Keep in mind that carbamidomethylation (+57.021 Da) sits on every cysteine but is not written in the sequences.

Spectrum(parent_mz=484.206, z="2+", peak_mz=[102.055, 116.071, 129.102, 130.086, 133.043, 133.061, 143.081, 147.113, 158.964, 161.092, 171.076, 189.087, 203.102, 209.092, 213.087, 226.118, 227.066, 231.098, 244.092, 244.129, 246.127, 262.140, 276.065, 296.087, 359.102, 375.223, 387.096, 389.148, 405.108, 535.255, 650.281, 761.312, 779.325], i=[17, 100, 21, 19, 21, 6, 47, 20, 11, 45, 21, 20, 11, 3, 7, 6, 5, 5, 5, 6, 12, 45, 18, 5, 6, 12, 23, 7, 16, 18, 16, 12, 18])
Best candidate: STEDCIDK (0.99)
Modifications: only the fixed ones
Formula: C37H62N10O18S
Share of listed intensity explained: 66%
Backbone bonds with an ion: 6 of 7
Precursor neutral mass: 966.397 Da
Stretches of unproven order: S1-T2
Matched peaks: 147.113 y1, 262.140 y2, 375.223 y3, 535.255 y4, 650.281 y5, 779.325 y6, 189.087 b2, 129.102 y1-H2O, 130.086 y1-NH3, 244.129 y2-H2O, 761.312 y6-H2O, 171.076 b2-H2O, 161.092 a2, 203.102 internal TE-CO, 213.087 internal TE-H2O, 231.098 internal TE, 276.065 internal DC, 387.096 internal EDC-H2O, 389.148 internal DCI, 405.108 internal EDC, 102.055 E immonium, 133.043 C(cam) immonium

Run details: In terms of species, the sample is from Rattus norvegicus. The study defines the protein composition of scent marks deposited by female rats and compares it with voided urine and clitoral gland extracts to identify the tissue origin of scent proteins. Samples come from Brown Norway and Wistar Han laboratory females and from wild-caught females, and were analysed by label-free quantitative proteomics. The sample: method: nanoLC-MS/MS, data-dependent acquisition, label-free. Proteolysis: trypsin.